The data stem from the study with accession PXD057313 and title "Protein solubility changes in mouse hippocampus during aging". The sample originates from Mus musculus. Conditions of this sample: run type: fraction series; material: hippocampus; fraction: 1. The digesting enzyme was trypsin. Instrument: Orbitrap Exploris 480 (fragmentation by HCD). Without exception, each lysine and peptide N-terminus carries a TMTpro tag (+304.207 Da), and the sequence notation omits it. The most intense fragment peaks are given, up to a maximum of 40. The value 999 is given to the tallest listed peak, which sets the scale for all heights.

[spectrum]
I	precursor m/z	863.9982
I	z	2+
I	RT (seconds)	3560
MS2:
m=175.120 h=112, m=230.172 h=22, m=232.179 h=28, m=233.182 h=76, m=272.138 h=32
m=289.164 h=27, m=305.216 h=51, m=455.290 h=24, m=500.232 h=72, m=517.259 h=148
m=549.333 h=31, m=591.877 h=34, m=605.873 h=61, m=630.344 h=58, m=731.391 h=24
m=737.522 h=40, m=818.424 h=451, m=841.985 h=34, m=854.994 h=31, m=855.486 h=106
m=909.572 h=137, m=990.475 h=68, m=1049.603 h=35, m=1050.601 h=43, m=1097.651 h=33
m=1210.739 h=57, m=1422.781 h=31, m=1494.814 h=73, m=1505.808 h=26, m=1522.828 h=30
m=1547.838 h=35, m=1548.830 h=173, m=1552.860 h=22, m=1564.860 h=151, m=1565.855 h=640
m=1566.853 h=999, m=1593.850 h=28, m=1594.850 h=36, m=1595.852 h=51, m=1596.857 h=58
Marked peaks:
| m/z | ion |
|---|---|
| 175.12 | y1 |
| 289.16 | y2 |
| 517.26 | y4 |
| 630.34 | y5 |
| 731.39 | y6 |
| 818.42 | y7 |
| 990.48 | y9 |
| 737.52 | b1 |
| 909.57 | b3 |
| 1097.65 | b5 |
| 549.33 | b5^2+ |
| 1210.74 | b6 |
| 605.87 | b6^2+ |
| 272.14 | y2-NH3 |
| 500.23 | y4-NH3 |
| 854.99 | precursor-H2O^2+ |
| 855.49 | precursor-NH3^2+ |
| 305.22 | intact tag |
Proposed peptide: KGDSTLPMNR 99%
Chemical formula: C61[13C]14H129N17[15N]4O22S
Precursor mass error: +7.3 ppm
Bond coverage: 7 of 9
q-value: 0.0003
Protein match: Glutamate receptor ionotropic, NMDA 2A (Grin2a, P35436)
Protein's organism: Mus musculus
Measured neutral mass: 1725.982 Da
Stretches of unproven order: G2-D3, P7-M8